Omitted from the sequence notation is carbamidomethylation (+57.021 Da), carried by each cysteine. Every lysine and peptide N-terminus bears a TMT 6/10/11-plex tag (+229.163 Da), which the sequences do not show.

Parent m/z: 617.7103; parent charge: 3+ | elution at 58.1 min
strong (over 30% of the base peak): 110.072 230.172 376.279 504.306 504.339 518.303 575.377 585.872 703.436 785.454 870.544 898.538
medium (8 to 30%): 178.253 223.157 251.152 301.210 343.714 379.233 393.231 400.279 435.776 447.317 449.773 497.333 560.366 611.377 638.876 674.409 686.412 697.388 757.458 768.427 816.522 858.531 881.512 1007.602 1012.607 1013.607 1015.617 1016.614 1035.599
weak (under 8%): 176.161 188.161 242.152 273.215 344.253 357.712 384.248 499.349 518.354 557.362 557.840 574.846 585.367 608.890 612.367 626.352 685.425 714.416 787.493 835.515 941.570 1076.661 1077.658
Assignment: REQAALHLQAGAK
Assignment confidence: secure
Modifications: only the fixed ones; Molecular formula: C75[13C]8H141N23[15N]2O22; Monoisotopic mass: 1850.0892 Da; Bonds covered: 9 of 12; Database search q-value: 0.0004; Taxon: Desulfitobacterium hafniense
Peak identities: {"immonium H": 110.07, "internal-LH-CO": 223.16, "tag ion": 230.17, "internal-LQ": 242.15, "internal-LH": 251.15, "b4^2": 357.71, "y1": 376.28, "b5^2": 393.23, "y2": 447.32, "b6^2": 449.77, "y3": 504.34, "b7^2": 518.30, "y4-H2O": 557.36, "b8^2": 574.85, "y4": 575.38, "b3-NH3": 626.35, "b9^2": 638.88, "y5-NH3": 686.41, "b4-NH3": 697.39, "y5": 703.44, "b4": 714.42, "a5": 757.46, "b5-NH3": 768.43, "b5": 785.45, "y6": 816.52, "a6": 870.54, "b6-NH3": 881.51, "b6": 898.54, "a7": 1007.60, "b7": 1035.60}

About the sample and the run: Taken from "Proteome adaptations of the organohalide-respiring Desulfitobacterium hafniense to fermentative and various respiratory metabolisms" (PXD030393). Sample: Desulfitobacterium hafniense DCB-2. Sample conditions: strain: DCB-2; material: cells; extract: OFF-Gel peptide fraction; fraction: 12. Proteins were proteolysed with trypsin. Peptides were fragmented with HCD and the spectra were recorded on Orbitrap Fusion Lumos.